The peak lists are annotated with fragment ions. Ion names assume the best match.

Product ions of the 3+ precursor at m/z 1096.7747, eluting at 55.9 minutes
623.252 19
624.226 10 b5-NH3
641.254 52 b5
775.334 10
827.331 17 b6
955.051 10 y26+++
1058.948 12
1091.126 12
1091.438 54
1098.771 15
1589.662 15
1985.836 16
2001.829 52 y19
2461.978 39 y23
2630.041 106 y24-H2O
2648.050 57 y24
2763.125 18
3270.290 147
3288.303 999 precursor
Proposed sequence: FDYTNWDTDEPNNAGEGEDC[+57.0215]LHM[+15.9949]NAASAK, 0.60
Precursor neutral mass: 3287.302 Da

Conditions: The digestion used trypsin. Note that the instrument was timsTOF Pro.